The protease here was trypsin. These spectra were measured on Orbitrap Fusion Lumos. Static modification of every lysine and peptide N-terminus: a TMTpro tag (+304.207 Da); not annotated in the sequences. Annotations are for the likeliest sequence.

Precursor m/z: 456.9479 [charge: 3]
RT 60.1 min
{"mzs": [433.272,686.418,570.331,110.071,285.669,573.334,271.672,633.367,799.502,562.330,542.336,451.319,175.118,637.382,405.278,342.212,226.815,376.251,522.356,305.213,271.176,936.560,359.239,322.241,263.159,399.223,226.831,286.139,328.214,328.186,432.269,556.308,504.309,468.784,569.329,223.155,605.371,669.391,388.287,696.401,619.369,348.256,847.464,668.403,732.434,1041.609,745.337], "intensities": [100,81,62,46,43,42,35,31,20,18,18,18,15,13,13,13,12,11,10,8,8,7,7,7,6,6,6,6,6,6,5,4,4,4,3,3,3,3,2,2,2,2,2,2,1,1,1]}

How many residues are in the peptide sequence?
Its length is 9 residues.

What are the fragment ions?
110.07 immonium H, 175.12 y1, 271.18 y2-NH3, 285.67 b2^2, 286.14 internal DVA, 305.21 tag ion, 328.19 internal LDV, 342.21 b3^2, 359.24 y3, 399.22 internal LDVA, 405.28 a1, 433.27 b1, 468.78 y8^2, 542.34 a2, 556.31 y5-NH3, 570.33 b2, 573.33 y5, 668.40 y6-H2O, 669.39 y6-NH3, 686.42 y6, 799.50 y7, 936.56 y8

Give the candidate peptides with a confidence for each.
QHILDVALR (prob. 99%)

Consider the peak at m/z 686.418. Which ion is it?
That peak, m/z 686.418, is y6: the last 6 residues (LDVALR), charge 1+.

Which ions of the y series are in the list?
y1, y3, y5, y6, y7 and y8.